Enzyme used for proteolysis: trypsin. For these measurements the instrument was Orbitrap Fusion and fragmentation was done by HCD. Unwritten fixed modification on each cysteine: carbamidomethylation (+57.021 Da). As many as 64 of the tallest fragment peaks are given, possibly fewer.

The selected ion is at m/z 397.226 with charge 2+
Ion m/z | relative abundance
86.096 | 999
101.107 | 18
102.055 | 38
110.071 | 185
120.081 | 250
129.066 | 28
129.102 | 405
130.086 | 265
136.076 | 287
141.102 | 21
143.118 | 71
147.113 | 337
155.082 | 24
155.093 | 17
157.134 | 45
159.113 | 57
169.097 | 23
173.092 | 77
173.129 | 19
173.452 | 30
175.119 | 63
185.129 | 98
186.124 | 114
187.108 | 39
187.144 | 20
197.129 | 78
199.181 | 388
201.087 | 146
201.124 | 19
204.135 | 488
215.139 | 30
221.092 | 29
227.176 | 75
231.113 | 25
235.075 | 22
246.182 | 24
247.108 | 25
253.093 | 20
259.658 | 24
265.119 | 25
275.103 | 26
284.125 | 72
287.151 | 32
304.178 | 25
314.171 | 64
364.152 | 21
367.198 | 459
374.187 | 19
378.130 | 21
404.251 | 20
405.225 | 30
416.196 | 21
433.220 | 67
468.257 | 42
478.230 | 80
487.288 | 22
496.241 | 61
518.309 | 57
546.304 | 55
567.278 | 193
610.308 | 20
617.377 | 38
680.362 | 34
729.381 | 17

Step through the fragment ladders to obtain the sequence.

The precursor m/z of 397.226 at charge 2+ translates to a neutral mass of 792.437 Da.

y series from the C-terminal end, starting value H2O + H+ (19.018):
y1 147.113: +128.095 = K
y2 204.135: +57.022 = G
y3 367.198: +163.063 = Y
y4 496.241: +129.043 = E
y5 567.278: +71.037 = A
y6 680.362: +113.084 = L/I
From the final y ion to the full peptide (MH+): 113.08 = L/I

Calculated mass 792.438 Da; matched peptide IIAEYGK. Caveat: nothing in these steps tells L from I.

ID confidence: 0.99
Annotation:
86.096	immonium L/I
204.135	y2+
367.198	y3+
129.102	y1-H2O+
199.181	a2+
147.113	y1+
136.076	immonium Y
130.086	y1-NH3+
567.278	y5+
201.087	int. AE
186.124	y2-H2O+
185.129	int. IA
478.230	y4-H2O+
173.092	int. AE-CO
227.176	b2+
314.171	int. IAE
496.241	y4+
157.134	int. IA-CO
187.108	y2-NH3+
102.055	immonium E
680.362	y6+
221.092	int. YG
364.152	int. AEY
101.107	immonium K